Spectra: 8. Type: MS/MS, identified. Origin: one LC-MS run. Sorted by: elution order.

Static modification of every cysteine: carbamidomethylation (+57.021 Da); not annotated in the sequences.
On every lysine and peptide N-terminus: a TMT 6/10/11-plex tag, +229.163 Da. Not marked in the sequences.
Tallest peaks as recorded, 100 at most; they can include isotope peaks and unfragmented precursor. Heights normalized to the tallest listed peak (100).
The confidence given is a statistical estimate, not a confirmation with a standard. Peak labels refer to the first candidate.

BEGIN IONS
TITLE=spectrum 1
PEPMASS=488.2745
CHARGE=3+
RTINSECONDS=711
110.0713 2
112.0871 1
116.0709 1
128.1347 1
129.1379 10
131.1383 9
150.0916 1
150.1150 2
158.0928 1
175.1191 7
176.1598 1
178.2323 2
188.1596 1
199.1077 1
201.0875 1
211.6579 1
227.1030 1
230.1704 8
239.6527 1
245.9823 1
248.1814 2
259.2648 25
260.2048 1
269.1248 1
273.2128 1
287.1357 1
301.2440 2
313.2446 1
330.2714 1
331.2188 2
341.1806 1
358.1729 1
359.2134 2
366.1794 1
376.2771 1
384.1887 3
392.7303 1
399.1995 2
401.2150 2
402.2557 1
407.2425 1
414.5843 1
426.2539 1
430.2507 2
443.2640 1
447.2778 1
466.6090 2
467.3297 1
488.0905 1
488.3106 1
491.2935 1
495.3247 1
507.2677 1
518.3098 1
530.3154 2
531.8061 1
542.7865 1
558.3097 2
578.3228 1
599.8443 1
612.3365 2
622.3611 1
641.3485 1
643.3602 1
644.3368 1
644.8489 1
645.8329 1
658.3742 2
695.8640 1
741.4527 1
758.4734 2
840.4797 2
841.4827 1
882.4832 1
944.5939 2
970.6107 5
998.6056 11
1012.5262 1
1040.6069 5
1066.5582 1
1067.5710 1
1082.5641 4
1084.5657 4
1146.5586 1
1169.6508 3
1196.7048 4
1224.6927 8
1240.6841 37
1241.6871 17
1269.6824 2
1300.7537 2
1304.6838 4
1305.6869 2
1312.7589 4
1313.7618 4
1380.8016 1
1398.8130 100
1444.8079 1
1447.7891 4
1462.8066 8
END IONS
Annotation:
ion	m/z
y1 +R	175.1191
y3 +PE	401.2150
y4 +K	758.4734
b1 +E	359.2134
b2 +A	430.2507
b3 +Q	558.3097
b5++ +M[Oxidation]K	531.8061
b7++ +PE	644.8489
y1-NH3	158.0928
y2-NH3	287.1357
y3-NH3	384.1887
y4-NH3	741.4527
y7-CH4SO	1040.6069
b4-CH4SO	641.3485
b5-CH4SO	998.6056
b7-CH4SO	1224.6927
a1	331.2188
a2	402.2557
a3	530.3154
precursor	1462.8066
imm. R-NH3	112.0871
tag ion	230.1704
tag reporter	128.1347
tag reporter	129.1379
tag reporter	131.1383
First choice: EAQM[Oxidation]KPER [90%]
Theoretical neutral mass: 1461.8015 Da
Bond coverage: 6 of 7
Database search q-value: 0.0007
Protein match: Spore coat protein S (cotS, P46914)
Protein positions: 50-57
Residues whose order the peaks leave open: P6-E7

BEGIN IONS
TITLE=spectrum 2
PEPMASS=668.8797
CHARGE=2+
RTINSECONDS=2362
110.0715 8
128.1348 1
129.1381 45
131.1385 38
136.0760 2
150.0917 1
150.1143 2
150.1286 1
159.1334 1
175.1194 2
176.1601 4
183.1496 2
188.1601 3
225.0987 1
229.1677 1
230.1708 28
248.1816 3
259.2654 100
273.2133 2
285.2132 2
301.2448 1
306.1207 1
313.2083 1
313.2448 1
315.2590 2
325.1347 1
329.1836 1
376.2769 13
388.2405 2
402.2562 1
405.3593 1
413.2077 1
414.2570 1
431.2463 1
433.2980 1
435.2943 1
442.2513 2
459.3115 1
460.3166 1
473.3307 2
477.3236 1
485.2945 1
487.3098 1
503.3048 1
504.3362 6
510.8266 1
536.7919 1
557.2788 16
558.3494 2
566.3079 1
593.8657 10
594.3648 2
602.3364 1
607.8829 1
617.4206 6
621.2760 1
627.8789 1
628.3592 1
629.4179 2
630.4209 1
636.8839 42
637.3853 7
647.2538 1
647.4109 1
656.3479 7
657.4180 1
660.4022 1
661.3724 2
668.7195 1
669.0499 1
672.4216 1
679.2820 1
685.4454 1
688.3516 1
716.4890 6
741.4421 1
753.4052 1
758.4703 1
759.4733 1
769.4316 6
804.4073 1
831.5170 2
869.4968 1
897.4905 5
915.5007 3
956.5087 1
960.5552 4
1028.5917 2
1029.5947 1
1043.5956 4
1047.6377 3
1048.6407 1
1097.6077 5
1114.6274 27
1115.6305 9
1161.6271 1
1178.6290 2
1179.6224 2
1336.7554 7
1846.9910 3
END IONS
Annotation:
ion	m/z
y1 +K	376.2769
y2 +Q	504.3362
y3 +L	617.4206
y4 +V	716.4890
y5 +D	831.5170
y6 +E	960.5552
b3 +M[Oxidation]ED	621.2760
y2-NH3	487.3098
b2-CH4SO	442.2513
b3-CH4SO	557.2788
b4-CH4SO	656.3479
b5-CH4SO	769.4316
b6-CH4SO	897.4905
precursor-CH4SO++	636.8839
precursor	1336.7554
tag ion	230.1708
tag reporter	128.1348
tag reporter	129.1381
tag reporter	131.1385
precursor-CH4SO++ 13C	637.3853
First choice: M[Oxidation]EDVLQK [90%]
Theoretical neutral mass: 1335.7474 Da
Bond coverage: 6 of 6
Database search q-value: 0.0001
Protein match: Manganese-binding lipoprotein MntA (mntA, O34385)
Protein positions: 95-101
Residues whose order the peaks leave open: none

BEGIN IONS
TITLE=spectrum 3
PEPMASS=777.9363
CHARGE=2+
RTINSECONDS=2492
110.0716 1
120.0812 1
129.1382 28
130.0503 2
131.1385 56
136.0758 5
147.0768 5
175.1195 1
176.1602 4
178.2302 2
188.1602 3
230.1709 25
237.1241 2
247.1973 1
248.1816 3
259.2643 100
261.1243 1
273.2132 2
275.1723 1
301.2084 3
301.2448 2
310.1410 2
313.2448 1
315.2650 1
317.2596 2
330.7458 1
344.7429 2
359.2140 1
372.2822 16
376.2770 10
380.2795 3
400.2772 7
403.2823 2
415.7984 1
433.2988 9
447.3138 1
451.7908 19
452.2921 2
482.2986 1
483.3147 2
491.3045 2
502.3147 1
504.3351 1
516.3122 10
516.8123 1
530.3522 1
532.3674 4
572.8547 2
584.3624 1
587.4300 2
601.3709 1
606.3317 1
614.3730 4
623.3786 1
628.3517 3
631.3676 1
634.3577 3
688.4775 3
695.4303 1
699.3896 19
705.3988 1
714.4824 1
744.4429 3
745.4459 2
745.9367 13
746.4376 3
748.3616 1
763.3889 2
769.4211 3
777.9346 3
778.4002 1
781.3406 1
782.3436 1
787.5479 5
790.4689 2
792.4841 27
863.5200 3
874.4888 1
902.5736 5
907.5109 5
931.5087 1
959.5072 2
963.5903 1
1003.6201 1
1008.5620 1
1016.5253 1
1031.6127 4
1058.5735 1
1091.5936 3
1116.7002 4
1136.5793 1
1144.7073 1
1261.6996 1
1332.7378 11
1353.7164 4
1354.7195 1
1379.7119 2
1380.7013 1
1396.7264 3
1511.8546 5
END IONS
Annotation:
ion	m/z
y1 +Q	147.0768
y2 +Y	310.1410
b1 +K	587.4300
b2 +T	688.4775
b3 +V	787.5479
b4 +D	902.5736
b4++	451.7908
b5 +E	1031.6127
b5++	516.3122
b6 +I	1144.7073
b6++	572.8547
b7++ +T	623.3786
b7-H2O++	614.3730
a5	1003.6201
a6	1116.7002
imm. Y	136.0758
tag ion	230.1709
tag reporter	129.1382
tag reporter	131.1385
b4++ 13C	452.2921
b5++ 13C	516.8123
First choice: KTVDEITYQ [90%]
Theoretical neutral mass: 1553.8707 Da
Bond coverage: 8 of 8
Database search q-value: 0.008
Protein match: Putative aminopeptidase YsdC (ysdC, P94521)
Protein positions: 353-361
Residues whose order the peaks leave open: none

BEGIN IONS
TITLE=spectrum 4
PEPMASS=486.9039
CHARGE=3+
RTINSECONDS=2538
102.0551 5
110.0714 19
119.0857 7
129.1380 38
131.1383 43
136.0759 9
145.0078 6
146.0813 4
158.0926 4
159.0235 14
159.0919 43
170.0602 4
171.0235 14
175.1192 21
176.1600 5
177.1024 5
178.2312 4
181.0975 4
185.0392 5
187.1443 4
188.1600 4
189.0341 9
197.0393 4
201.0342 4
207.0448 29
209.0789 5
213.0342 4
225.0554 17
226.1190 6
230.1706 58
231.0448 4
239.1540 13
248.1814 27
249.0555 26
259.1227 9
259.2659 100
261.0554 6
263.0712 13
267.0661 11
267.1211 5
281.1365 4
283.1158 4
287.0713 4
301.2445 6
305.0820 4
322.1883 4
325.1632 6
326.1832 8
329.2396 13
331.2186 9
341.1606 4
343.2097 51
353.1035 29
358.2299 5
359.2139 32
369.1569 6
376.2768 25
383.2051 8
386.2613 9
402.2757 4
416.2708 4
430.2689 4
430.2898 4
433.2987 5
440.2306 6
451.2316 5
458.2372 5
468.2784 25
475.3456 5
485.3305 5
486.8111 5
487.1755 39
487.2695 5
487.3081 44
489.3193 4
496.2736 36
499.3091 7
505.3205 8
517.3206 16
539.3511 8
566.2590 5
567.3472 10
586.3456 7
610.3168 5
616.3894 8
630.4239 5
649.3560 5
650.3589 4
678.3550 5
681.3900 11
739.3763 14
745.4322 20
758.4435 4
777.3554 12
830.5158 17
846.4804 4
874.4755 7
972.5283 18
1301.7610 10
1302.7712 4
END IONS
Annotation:
ion	m/z
y1 +R	175.1192
y3 +PA	343.2097
y4 +D	458.2372
y7 +GFD	777.3554
b1 +E	359.2139
b2 +H	496.2736
b4 +WG	739.3763
y1-NH3	158.0926
y3-NH3	326.1832
y4-H2O	440.2306
a1	331.2186
a2	468.2784
imm. E	102.0551
imm. H	110.0714
imm. W	159.0919
tag ion	230.1706
tag reporter	129.1380
tag reporter	131.1383
First choice: EHWGFDDPAR [99%]
Theoretical neutral mass: 1457.6891 Da
Bond coverage: 7 of 9
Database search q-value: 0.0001
Protein match: Arsenate reductase (arsC, P45947)
Protein positions: 99-108
Residues whose order the peaks leave open: F5-D6, P8-A9

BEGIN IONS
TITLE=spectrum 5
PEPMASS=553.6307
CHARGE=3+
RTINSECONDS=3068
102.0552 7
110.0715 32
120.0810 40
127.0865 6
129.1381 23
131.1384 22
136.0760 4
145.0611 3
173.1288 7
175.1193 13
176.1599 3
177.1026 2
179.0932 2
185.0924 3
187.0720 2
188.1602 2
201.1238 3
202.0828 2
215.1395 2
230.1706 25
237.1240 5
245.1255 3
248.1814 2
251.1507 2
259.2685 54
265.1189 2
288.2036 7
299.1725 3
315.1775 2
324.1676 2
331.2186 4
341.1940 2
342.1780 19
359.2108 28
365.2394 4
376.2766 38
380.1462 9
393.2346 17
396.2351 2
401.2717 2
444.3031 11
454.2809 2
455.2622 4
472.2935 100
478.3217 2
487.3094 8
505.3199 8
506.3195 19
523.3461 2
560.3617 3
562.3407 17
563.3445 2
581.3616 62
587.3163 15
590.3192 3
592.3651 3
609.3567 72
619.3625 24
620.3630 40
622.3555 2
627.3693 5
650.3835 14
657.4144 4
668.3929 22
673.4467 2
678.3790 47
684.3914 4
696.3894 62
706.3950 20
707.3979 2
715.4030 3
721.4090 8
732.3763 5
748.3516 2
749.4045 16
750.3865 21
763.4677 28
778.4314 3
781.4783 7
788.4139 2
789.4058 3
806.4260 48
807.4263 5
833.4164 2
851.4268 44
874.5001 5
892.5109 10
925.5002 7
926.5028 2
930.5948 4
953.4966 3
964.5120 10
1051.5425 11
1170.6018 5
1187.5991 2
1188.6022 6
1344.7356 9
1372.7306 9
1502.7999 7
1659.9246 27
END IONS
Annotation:
ion	m/z
y1 +K	376.2766
y2 +E	505.3199
y3 +G	562.3407
y4 +G	619.3625
y5 +S	706.3950
b1 +Y	393.2346
b2 +L	506.3195
b3 +N	620.3630
b4 +E	749.4045
b5 +G	806.4260
b6 +F	953.4966
y2-H2O	487.3094
b4-NH3	732.3763
b5-H2O	788.4139
b5-NH3	789.4058
a1	365.2394
a2	478.3217
a3	592.3651
a4	721.4090
a5	778.4314
a6	925.5002
int(SGG)	202.0828
imm. E	102.0552
imm. F	120.0810
imm. Y	136.0760
tag ion	230.1706
tag reporter	129.1381
tag reporter	131.1384
y3 13C	563.3445
y5 13C	707.3979
b5 13C	807.4263
a6 13C	926.5028
First choice: YLNEGFSGGEK [99%]
Theoretical neutral mass: 1657.8717 Da
Bond coverage: 10 of 10
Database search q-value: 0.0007
Protein match: Vegetative protein 296 (sufC, P80866)
Protein positions: 143-153
Residues whose order the peaks leave open: none
Likely also present: ELHSITYDLPSR/3 at m/z 553.97, with y1 175.1193, y5 587.3163, b3 609.3567, b4 696.3894, y7 851.4268, y8 964.5120, y9 1051.5425, y10 1188.6022

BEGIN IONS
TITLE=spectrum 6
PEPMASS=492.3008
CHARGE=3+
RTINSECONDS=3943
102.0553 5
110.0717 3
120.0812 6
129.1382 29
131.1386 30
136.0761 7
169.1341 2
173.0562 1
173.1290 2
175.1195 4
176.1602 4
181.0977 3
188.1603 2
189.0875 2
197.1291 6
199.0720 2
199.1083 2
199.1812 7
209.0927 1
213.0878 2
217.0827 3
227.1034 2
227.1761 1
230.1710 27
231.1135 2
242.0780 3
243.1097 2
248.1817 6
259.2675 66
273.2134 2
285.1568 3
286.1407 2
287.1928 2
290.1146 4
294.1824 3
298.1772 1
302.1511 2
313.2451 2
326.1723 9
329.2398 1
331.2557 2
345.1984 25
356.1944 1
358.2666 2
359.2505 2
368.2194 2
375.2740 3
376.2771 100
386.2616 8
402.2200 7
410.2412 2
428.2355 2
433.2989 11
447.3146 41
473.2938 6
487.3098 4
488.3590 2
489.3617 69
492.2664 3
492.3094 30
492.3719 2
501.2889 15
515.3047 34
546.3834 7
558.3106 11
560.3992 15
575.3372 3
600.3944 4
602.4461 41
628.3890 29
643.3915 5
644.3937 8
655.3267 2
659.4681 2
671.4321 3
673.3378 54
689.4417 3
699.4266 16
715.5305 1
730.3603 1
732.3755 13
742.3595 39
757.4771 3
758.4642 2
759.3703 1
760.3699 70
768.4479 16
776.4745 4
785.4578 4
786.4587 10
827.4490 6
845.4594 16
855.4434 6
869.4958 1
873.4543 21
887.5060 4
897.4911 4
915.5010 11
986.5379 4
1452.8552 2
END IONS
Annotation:
ion	m/z
y1 +K	376.2771
y2 +A	447.3146
y3 +L	560.3992
y4 +E	689.4417
y5 +S	776.4745
b1 +G	287.1928
b2 +V	386.2616
b3 +E	515.3047
b4 +L	628.3890
b5 +A	699.4266
b6 +S	786.4587
b7 +E	915.5010
y1-NH3	359.2505
y4-H2O	671.4321
y5-H2O	758.4642
b6-H2O	768.4479
b7-H2O	897.4911
a2	358.2666
a3	487.3098
a4	600.3944
a7	887.5060
imm. E	102.0553
tag ion	230.1710
tag reporter	129.1382
tag reporter	131.1386
First choice: GVELASELAK [99%]
Theoretical neutral mass: 1473.8808 Da
Bond coverage: 9 of 9
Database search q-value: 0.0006
Protein match: Malonyl CoA-acyl carrier protein transacylase (fabD, P71019)
Protein positions: 175-184
Residues whose order the peaks leave open: none

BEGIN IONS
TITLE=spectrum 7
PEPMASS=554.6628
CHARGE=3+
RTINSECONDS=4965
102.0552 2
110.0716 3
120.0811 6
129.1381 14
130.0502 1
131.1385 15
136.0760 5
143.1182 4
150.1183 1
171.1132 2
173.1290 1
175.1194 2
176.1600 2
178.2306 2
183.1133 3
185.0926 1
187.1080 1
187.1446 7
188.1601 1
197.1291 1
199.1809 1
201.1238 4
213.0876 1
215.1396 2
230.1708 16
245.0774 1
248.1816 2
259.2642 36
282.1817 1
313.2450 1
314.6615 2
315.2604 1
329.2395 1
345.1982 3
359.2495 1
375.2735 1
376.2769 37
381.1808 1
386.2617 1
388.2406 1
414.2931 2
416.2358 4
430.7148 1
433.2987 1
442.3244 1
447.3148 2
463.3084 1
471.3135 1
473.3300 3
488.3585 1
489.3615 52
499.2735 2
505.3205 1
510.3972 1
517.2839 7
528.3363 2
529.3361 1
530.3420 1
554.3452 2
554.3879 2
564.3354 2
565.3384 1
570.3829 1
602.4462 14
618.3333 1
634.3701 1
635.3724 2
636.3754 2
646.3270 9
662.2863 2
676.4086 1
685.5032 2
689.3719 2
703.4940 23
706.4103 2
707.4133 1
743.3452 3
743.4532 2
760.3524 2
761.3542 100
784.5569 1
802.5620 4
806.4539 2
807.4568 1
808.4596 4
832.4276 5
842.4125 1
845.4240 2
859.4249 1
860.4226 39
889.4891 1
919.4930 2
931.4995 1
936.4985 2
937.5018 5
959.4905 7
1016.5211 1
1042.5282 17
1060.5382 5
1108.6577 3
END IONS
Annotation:
ion	m/z
y1 +K	376.2769
y2 +L	489.3615
y3 +I	602.4462
y4 +T	703.4940
y5 +V	802.5620
b1 +D	345.1982
b2 +A	416.2358
b3 +T	517.2839
b4 +E	646.3270
b5 +D	761.3542
b6 +V	860.4226
b7 +V	959.4905
b8 +T	1060.5382
y1-NH3	359.2495
y5-H2O	784.5569
b3-H2O	499.2735
b5-H2O	743.3452
b6-H2O	842.4125
b8-H2O	1042.5282
a2	388.2406
a4	618.3333
a6	832.4276
a7	931.4995
int(VT-CO)	173.1290
int(VT-H2O)	183.1133
int(TI-CO)	187.1446
int(TI-H2O)	197.1291
int(VT)	201.1238
int(TI)	215.1396
int(ED)	245.0774
imm. E	102.0552
tag ion	230.1708
tag reporter	129.1381
tag reporter	131.1385
First choice: DATEDVVTILK [99%]
Theoretical neutral mass: 1660.9653 Da
Bond coverage: 10 of 10
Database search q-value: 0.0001
Protein match: Uncharacterized metal-dependent hydrolase YabD (yabD, P37545)
Protein positions: 131-141
Residues whose order the peaks leave open: none

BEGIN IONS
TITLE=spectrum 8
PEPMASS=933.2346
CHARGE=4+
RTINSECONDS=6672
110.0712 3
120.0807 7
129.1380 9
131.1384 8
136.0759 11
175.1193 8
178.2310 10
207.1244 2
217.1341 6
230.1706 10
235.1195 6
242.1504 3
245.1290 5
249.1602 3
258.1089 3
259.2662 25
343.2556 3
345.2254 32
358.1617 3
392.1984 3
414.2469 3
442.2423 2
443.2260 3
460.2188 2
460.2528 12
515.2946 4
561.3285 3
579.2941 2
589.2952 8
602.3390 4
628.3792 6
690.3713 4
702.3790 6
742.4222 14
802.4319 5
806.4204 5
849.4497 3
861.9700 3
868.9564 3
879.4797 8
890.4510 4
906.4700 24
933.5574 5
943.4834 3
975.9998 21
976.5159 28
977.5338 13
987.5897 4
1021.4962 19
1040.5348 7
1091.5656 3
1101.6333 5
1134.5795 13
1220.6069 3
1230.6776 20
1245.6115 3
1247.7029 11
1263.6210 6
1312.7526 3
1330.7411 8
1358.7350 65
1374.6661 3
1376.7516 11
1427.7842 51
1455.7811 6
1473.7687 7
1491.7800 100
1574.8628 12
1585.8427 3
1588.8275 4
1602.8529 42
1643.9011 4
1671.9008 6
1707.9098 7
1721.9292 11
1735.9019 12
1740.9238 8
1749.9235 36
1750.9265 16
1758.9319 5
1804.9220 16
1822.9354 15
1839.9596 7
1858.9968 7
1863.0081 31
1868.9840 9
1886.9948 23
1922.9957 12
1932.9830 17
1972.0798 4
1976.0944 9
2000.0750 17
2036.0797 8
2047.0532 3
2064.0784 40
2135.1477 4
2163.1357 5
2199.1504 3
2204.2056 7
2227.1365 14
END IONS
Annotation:
ion	m/z
y1 +R	175.1193
y5	579.2941
y7 +NL	806.4204
y8 +H	943.4834
y9 +P	1040.5348
b5	987.5897
b6 +N	1101.6333
b7 +E	1230.6776
b8 +Q	1358.7350
b9 +P	1455.7811
b10 +F	1602.8529
b11 +F	1749.9235
b12 +L	1863.0081
b13 +I	1976.0944
b15 +LD	2204.2056
y5-CH4SO	515.2946
y6-CH4SO	628.3792
y7-CH4SO	742.4222
y8-CH4SO	879.4797
y10-CH4SO	1091.5656
y11-CH4SO	1220.6069
b10-NH3	1585.8427
a8	1330.7411
a9	1427.7842
a10	1574.8628
a11	1721.9292
int(LDE)	358.1617
int(PFF)	392.1984
imm. H	110.0712
imm. F	120.0807
tag ion	230.1706
tag reporter	129.1380
tag reporter	131.1384
b11 13C	1750.9265
First choice: AAEEKNEQPFFLILDELEDPHNLGSIM[Oxidation]R [99%]
Theoretical neutral mass: 3728.9126 Da
Bond coverage: 15 of 27
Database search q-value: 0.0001
Protein match: Putative TrmH family tRNA/rRNA methyltransferase YacO (yacO, Q06753)
Protein positions: 89-116
Residues whose order the peaks leave open: A1-K5, L14-D15, E16-D19, N22-L23, G24-M27
Likely also present: LM[Oxidation]AEAEKEDPFSQLYLQEIDGFIEDGLR/4 at m/z 933.48, with y3 345.2254, y4 460.2528, b3 561.3285, y5 589.2952, b4 690.3713, y6 702.3790, y7 849.4497, b6 890.4510, y8 906.4700, y9 1021.4962, y10 1134.5795, b7 1247.7029, y11 1263.6210, b8 1376.7516, b9 1491.7800, b10 1588.8275, b11 1735.9019, b12 1822.9354, b14 2064.0784, b15 2227.1365

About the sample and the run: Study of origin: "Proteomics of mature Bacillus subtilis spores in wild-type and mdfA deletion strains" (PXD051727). The sample material stems from Bacillus subtilis PY79. Sample conditions: strain: PY79; material: mature spores; extract: high pH reversed-phase peptide fraction; fraction: 3. Digestion enzyme: trypsin. Instrument of acquisition: Orbitrap Fusion.